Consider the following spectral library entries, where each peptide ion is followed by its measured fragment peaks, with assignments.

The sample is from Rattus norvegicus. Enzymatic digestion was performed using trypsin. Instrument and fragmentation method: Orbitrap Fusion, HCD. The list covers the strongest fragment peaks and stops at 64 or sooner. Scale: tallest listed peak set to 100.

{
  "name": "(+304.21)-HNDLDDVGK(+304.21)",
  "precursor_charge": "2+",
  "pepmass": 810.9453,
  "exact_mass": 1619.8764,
  "masses": [136.076, 173.150, 173.500, 175.119, 179.169, 230.170, 232.177, 233.180, 246.156, 252.109, 288.203, 288.499, 304.230, 305.214, 322.241, 323.225, 345.048, 351.900, 388.288, 404.281, 414.278, 418.299, 420.240, 434.257, 442.273, 451.320, 506.333, 508.341, 525.809, 532.280, 556.316, 607.409, 608.412, 671.343, 722.436, 747.451, 779.860, 784.429, 793.410, 802.441, 802.933, 837.463, 838.466, 855.344, 899.455, 950.546, 951.547, 1014.479, 1015.482, 1050.608, 1113.550, 1114.551, 1171.571, 1179.612, 1180.617, 1183.686, 1317.675, 1443.722, 1447.747, 1460.750, 1461.749, 1464.761, 1465.762, 1466.763],
  "heights": [8, 10, 100, 27, 8, 82, 12, 23, 15, 8, 9, 8, 11, 71, 9, 9, 8, 8, 8, 12, 49, 9, 13, 22, 81, 40, 9, 60, 35, 9, 27, 38, 43, 73, 31, 9, 24, 15, 14, 10, 11, 18, 20, 11, 34, 13, 23, 59, 77, 14, 18, 20, 14, 13, 30, 8, 18, 26, 13, 31, 45, 26, 35, 51],
  "ion": ["", "", "", "", "", "", "", "", "", "", "", "", "", "whole tag", "", "", "", "", "", "", "a_1", "", "", "", "b_1", "y_1", "", "y_2", "", "", "b_2", "y_3", "", "b_3", "y_4", "", "", "b_4", "", "", "", "y_5", "", "", "b_5", "y_6", "", "b_6", "", "", "b_7", "b_7 isotope", "", "y_8", "", "", "", "", "", "", "", "", "", ""]
}
Probability: 99%

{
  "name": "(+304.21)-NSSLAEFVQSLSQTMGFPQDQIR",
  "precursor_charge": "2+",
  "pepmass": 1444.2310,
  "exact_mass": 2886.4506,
  "masses": [138.055, 138.415, 158.092, 160.892, 164.078, 173.498, 173.502, 175.119, 176.030, 197.129, 206.812, 226.119, 230.170, 233.899, 305.159, 305.214, 319.397, 321.520, 330.313, 341.020, 341.145, 342.501, 348.256, 359.329, 388.288, 398.251, 416.262, 418.298, 419.257, 434.257, 451.320, 474.972, 478.296, 484.113, 498.720, 503.834, 506.289, 531.286, 535.076, 565.326, 582.286, 584.216, 593.321, 706.363, 706.406, 749.450, 754.171, 756.400, 777.442, 878.489, 906.484, 960.489, 1020.535, 1025.709, 1026.943, 1053.553, 1091.534, 1152.617, 1180.665, 1291.774, 1331.856, 1407.670, 1436.740, 1607.783],
  "heights": [19, 14, 14, 15, 14, 83, 41, 66, 15, 17, 16, 22, 55, 14, 15, 69, 13, 15, 14, 14, 20, 18, 17, 17, 19, 22, 84, 32, 53, 35, 100, 16, 17, 18, 16, 16, 59, 19, 19, 33, 18, 18, 88, 19, 65, 20, 16, 93, 79, 19, 93, 41, 35, 22, 18, 78, 29, 50, 21, 16, 19, 22, 18, 38],
  "ion": ["", "", "y_1-NH3", "", "", "", "", "y_1", "", "", "", "int. PQ", "", "", "", "whole tag", "", "", "", "", "int. PQD", "", "", "", "", "y_3-H2O", "y_3", "", "b_1", "", "", "", "a_2", "", "", "", "b_2", "y_4", "", "a_3", "int. PQDQI", "", "b_3", "", "b_4", "a_5", "", "y_6", "b_5", "a_6", "b_6", "y_8", "", "", "", "b_7", "y_9", "b_8", "", "", "", "y_12", "", "y_14"]
}
Probability: 99%

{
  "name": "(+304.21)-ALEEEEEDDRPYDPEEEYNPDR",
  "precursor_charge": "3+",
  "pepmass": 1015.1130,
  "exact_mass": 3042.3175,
  "masses": [173.500, 175.119, 213.087, 230.114, 230.170, 233.180, 241.082, 255.109, 273.119, 305.215, 323.225, 348.257, 370.172, 376.150, 376.252, 387.199, 451.320, 484.215, 485.188, 489.336, 501.241, 532.251, 618.378, 647.278, 648.412, 664.305, 682.888, 728.929, 747.420, 760.855, 785.412, 785.914, 793.346, 809.440, 840.367, 876.462, 890.912, 897.881, 922.389, 947.924, 948.425, 955.393, 974.375, 1005.505, 1061.471, 1130.472, 1134.547, 1148.484, 1148.958, 1191.014, 1213.478, 1249.573, 1278.476, 1295.822, 1329.066, 1364.594, 1426.575, 1433.082, 1435.597, 1442.094, 1443.600, 1523.625, 1734.711, 1736.706],
  "heights": [15, 34, 3, 2, 8, 4, 4, 5, 3, 6, 4, 6, 9, 3, 11, 10, 5, 7, 3, 5, 4, 13, 7, 14, 10, 13, 3, 2, 6, 5, 2, 3, 8, 4, 19, 6, 3, 24, 8, 3, 46, 3, 3, 3, 4, 3, 2, 100, 2, 3, 4, 8, 3, 3, 4, 3, 3, 3, 4, 5, 8, 7, 3, 4],
  "ion": ["", "y_1", "int. DP", "", "", "", "", "", "y_2-NH3", "whole tag", "", "a_1", "y_3-NH3", "int. PYD", "b_1", "y_3", "", "y_4-NH3", "int. PEEE", "b_2", "y_4", "int. DRPY", "b_3", "y_5-NH3", "", "y_5", "", "", "b_4", "b_10^2+", "", "", "y_6", "", "y_13^2+", "b_5", "b_12^2+", "y_14^2+", "y_7", "", "b_13^2+", "y_15^2+", "", "b_6", "b_15^2+", "y_9-H2O", "b_7", "y_9", "y_18^2+", "", "y_19^2+", "b_8", "", "", "b_19^2+", "b_9", "y_11", "", "", "", "", "y_12", "", ""]
}
Probability: 99%

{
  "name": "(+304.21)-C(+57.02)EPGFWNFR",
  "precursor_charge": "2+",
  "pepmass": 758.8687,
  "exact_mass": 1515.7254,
  "masses": [120.081, 136.076, 155.081, 158.092, 159.091, 173.501, 175.119, 177.102, 230.170, 233.180, 234.124, 262.118, 274.155, 301.129, 302.150, 305.161, 305.214, 306.145, 322.187, 323.225, 334.139, 385.186, 388.287, 413.181, 418.298, 419.203, 436.230, 437.250, 448.197, 451.319, 460.234, 465.244, 488.228, 557.249, 564.403, 566.292, 585.245, 588.255, 594.287, 602.272, 605.283, 622.309, 677.488, 748.360, 749.340, 781.383, 863.418, 867.434, 895.429, 906.424, 923.451, 1052.493, 1212.523, 1287.566, 1338.568, 1341.582, 1342.581, 1343.585, 1344.588, 1355.594, 1356.594, 1359.605, 1360.608, 1361.611],
  "heights": [26, 8, 6, 12, 37, 17, 47, 34, 24, 10, 8, 6, 5, 7, 14, 10, 21, 11, 18, 13, 8, 6, 7, 5, 5, 13, 7, 9, 5, 37, 11, 21, 8, 6, 22, 13, 8, 6, 35, 7, 5, 8, 6, 19, 8, 7, 7, 13, 21, 19, 100, 9, 6, 8, 10, 5, 7, 8, 12, 27, 51, 41, 41, 50],
  "ion": ["F immonium", "", "int. PG", "y_1-NH3", "W immonium", "", "y_1", "", "", "", "int. NF-CO", "int. NF", "", "int. WN", "int. PGF", "y_2-NH3", "whole tag", "", "y_2", "", "", "", "", "", "", "y_3-NH3", "y_3", "a_1", "int. FWN", "", "", "b_1", "int. PGFW", "", "", "a_2", "", "", "b_2", "int. PGFWN", "y_4-NH3", "y_4", "", "b_4", "int. PGFWNF", "", "", "a_5", "b_5", "y_7-NH3", "y_7", "y_8", "", "", "", "", "", "", "", "", "", "", "", ""]
}
Probability: 99%